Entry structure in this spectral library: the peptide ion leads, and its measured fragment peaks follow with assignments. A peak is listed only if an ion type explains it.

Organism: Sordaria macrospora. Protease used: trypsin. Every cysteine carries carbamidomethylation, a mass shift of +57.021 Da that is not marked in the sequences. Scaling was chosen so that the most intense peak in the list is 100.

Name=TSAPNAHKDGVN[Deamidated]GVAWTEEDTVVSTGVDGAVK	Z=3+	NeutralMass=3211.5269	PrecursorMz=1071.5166
moz=242.113, RelativeIntensity=11, assignment=b(3)-H2O
moz=246.181, RelativeIntensity=5, assignment=y(2)
moz=258.124, RelativeIntensity=3, assignment=internal AW
moz=343.160, RelativeIntensity=4, assignment=internal N[Deamidated]GVA
moz=374.240, RelativeIntensity=22, assignment=y(4)
moz=475.167, RelativeIntensity=4, assignment=internal TEED
moz=489.267, RelativeIntensity=11, assignment=y(5)
moz=645.356, RelativeIntensity=21, assignment=y(7)
moz=651.317, RelativeIntensity=5, assignment=a(7)
moz=679.319, RelativeIntensity=10, assignment=b(7)
moz=746.404, RelativeIntensity=23, assignment=y(8)
moz=807.410, RelativeIntensity=5, assignment=b(8)
moz=833.438, RelativeIntensity=80, assignment=y(9)
moz=922.440, RelativeIntensity=6, assignment=b(9)
moz=932.506, RelativeIntensity=100, assignment=y(10)
moz=979.455, RelativeIntensity=4, assignment=b(10)
moz=1031.580, RelativeIntensity=22, assignment=y(11)
moz=1040.974, RelativeIntensity=5, assignment=b(20)++
moz=1061.487, RelativeIntensity=4, assignment=b(11)-NH3
moz=1078.526, RelativeIntensity=27, assignment=b(11)
moz=1132.623, RelativeIntensity=39, assignment=y(12)
moz=1141.033, RelativeIntensity=6, assignment=b(22)++
moz=1193.554, RelativeIntensity=38, assignment=b(12)
moz=1232.580, RelativeIntensity=5, assignment=b(13)-H2O
moz=1247.645, RelativeIntensity=39, assignment=y(13)
moz=1250.589, RelativeIntensity=5, assignment=b(13)
moz=1349.641, RelativeIntensity=31, assignment=b(14)
moz=1358.677, RelativeIntensity=5, assignment=y(14)-H2O
moz=1359.663, RelativeIntensity=4, assignment=y(14)-NH3
moz=1376.687, RelativeIntensity=35, assignment=y(14)
moz=1420.682, RelativeIntensity=51, assignment=b(15)
moz=1487.735, RelativeIntensity=5, assignment=y(15)-H2O
moz=1505.736, RelativeIntensity=34, assignment=y(15)
moz=1578.765, RelativeIntensity=10, assignment=a(16)
moz=1588.742, RelativeIntensity=14, assignment=b(16)-H2O
moz=1606.757, RelativeIntensity=12, assignment=b(16)
moz=1606.782, RelativeIntensity=60, assignment=y(16)
moz=1689.805, RelativeIntensity=11, assignment=b(17)-H2O
moz=1707.801, RelativeIntensity=15, assignment=b(17)
moz=1792.873, RelativeIntensity=9, assignment=y(17)
moz=1818.838, RelativeIntensity=3, assignment=b(18)-H2O
moz=1836.850, RelativeIntensity=15, assignment=b(18)
moz=1965.880, RelativeIntensity=11, assignment=b(19)
moz=2163.953, RelativeIntensity=20, assignment=b(21)-H2O
moz=2380.095, RelativeIntensity=11, assignment=b(23)
END
Conf.: confident, 99%

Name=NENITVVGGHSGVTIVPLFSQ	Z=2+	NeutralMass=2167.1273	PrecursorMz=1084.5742
moz=183.149, RelativeIntensity=18, assignment=internal PL-CO
moz=211.144, RelativeIntensity=33, assignment=internal PL
moz=217.081, RelativeIntensity=3, assignment=y(2)-NH3
moz=234.108, RelativeIntensity=19, assignment=y(2)
moz=244.092, RelativeIntensity=12, assignment=b(2)
moz=358.137, RelativeIntensity=10, assignment=b(3)
moz=358.212, RelativeIntensity=30, assignment=internal PLF
moz=363.166, RelativeIntensity=7, assignment=y(3)-H2O
moz=381.179, RelativeIntensity=22, assignment=y(3)
moz=445.244, RelativeIntensity=17, assignment=internal PLFS
moz=471.218, RelativeIntensity=5, assignment=b(4)
moz=554.258, RelativeIntensity=3, assignment=b(5)-H2O
moz=573.298, RelativeIntensity=8, assignment=y(5)-H2O
moz=591.314, RelativeIntensity=100, assignment=y(5)
moz=653.324, RelativeIntensity=8, assignment=b(6)-H2O
moz=671.338, RelativeIntensity=3, assignment=b(6)
moz=690.381, RelativeIntensity=13, assignment=y(6)
moz=731.377, RelativeIntensity=5, assignment=b(15)-NH3++
moz=790.416, RelativeIntensity=5, assignment=y(16)-NH3++
moz=1021.498, RelativeIntensity=9, assignment=b(10)
moz=1165.576, RelativeIntensity=2, assignment=b(12)
moz=1264.645, RelativeIntensity=9, assignment=b(13)
moz=1347.661, RelativeIntensity=11, assignment=b(14)-H2O
moz=1365.698, RelativeIntensity=4, assignment=b(14)
moz=1398.733, RelativeIntensity=3, assignment=y(14)
moz=1460.732, RelativeIntensity=6, assignment=b(15)-H2O
moz=1461.753, RelativeIntensity=15, assignment=b(15)-NH3
moz=1478.757, RelativeIntensity=17, assignment=b(15)
moz=1560.802, RelativeIntensity=13, assignment=b(16)-NH3
moz=1577.828, RelativeIntensity=43, assignment=b(16)
moz=1578.831, RelativeIntensity=47, assignment=b(16) 13C
END
Conf.: confident, 99%

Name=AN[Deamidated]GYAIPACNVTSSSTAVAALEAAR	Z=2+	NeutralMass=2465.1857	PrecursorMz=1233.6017
moz=175.119, RelativeIntensity=1, assignment=y(1)
moz=185.129, RelativeIntensity=1, assignment=internal AI
moz=221.092, RelativeIntensity=2, assignment=internal GY
moz=292.129, RelativeIntensity=6, assignment=internal GYA
moz=317.193, RelativeIntensity=2, assignment=y(3)
moz=329.127, RelativeIntensity=3, assignment=internal PAC
moz=336.120, RelativeIntensity=3, assignment=internal N[Deamidated]GY
moz=379.161, RelativeIntensity=2, assignment=a(4)
moz=389.144, RelativeIntensity=2, assignment=b(4)-H2O
moz=405.216, RelativeIntensity=2, assignment=internal GYAI
moz=407.156, RelativeIntensity=10, assignment=b(4)
moz=443.170, RelativeIntensity=3, assignment=internal PACN
moz=446.234, RelativeIntensity=3, assignment=y(4)
moz=450.198, RelativeIntensity=6, assignment=a(5)
moz=460.183, RelativeIntensity=4, assignment=b(5)-H2O
moz=478.193, RelativeIntensity=14, assignment=b(5)
moz=542.239, RelativeIntensity=7, assignment=internal PACNV
moz=559.322, RelativeIntensity=3, assignment=y(5)
moz=563.282, RelativeIntensity=8, assignment=a(6)
moz=573.268, RelativeIntensity=2, assignment=b(6)-H2O
moz=591.276, RelativeIntensity=5, assignment=b(6)
moz=630.357, RelativeIntensity=4, assignment=y(6)
moz=643.287, RelativeIntensity=2, assignment=internal PACNVT
moz=701.394, RelativeIntensity=8, assignment=y(7)
moz=800.463, RelativeIntensity=4, assignment=y(8)
moz=871.499, RelativeIntensity=3, assignment=y(9)
moz=972.552, RelativeIntensity=2, assignment=y(10)
moz=995.008, RelativeIntensity=1, assignment=y(20)++
moz=1059.586, RelativeIntensity=5, assignment=y(11)
moz=1146.615, RelativeIntensity=6, assignment=y(12)
moz=1334.689, RelativeIntensity=22, assignment=y(14)
moz=1433.748, RelativeIntensity=4, assignment=y(15)
moz=1547.815, RelativeIntensity=3, assignment=y(16)
moz=1548.807, RelativeIntensity=4, assignment=y(16) 13C
moz=1707.832, RelativeIntensity=2, assignment=y(17)
moz=1708.844, RelativeIntensity=4, assignment=y(17) 13C
moz=1778.875, RelativeIntensity=1, assignment=y(18)
moz=1779.864, RelativeIntensity=2, assignment=y(18) 13C
moz=1858.894, RelativeIntensity=2, assignment=y(19)-NH3
moz=1875.923, RelativeIntensity=100, assignment=y(19)
moz=1988.996, RelativeIntensity=2, assignment=y(20)
END
Conf.: probable, 95%